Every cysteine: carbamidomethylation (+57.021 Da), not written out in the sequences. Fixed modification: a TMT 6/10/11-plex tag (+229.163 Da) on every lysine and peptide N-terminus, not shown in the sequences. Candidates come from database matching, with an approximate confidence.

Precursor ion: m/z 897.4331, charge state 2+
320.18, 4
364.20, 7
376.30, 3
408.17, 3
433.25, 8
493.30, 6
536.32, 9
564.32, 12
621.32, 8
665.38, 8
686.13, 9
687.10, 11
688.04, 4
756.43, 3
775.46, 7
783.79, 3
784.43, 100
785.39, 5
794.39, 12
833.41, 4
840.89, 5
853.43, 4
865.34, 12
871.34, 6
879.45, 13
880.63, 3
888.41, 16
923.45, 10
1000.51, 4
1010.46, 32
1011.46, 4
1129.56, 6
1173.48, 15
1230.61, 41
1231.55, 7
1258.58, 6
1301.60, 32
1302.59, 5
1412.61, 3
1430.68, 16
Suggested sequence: VFSNYCEECK
Reliability: 99%
PTMs: only the fixed ones | Calculated monoisotopic mass: 1792.8530 Da | Bond coverage: 4 of 9
Peaks accounted for: 376.30 y1 | 536.32 y2 | 665.38 y3 | 794.39 y4 | 888.41 precursor-18^2 | 1000.51 b6 | 1129.56 b7 | 1230.61 a8 | 1258.58 b8 | 1301.60 y8-17 | 1302.59 y8-17+i

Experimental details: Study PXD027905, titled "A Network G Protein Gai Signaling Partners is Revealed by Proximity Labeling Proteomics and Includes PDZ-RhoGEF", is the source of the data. The sample was obtained from Homo sapiens. The study used BioID2 proximity labeling in intact cells to find proteins that selectively interact with the GTP-bound (active) form of Gαi1. Biotinylated proteins from cells expressing BioID2-tagged Gαi1 constructs, including a constitutively active mutant, were compared by TMT 10-plex quantitative proteomics. All conditions are multiplexed in one pooled, fractionated sample. Proteins were cut into peptides with trypsin. Measured on Orbitrap Fusion (CID). MS2 resolution: low (0.5 m/z tolerance).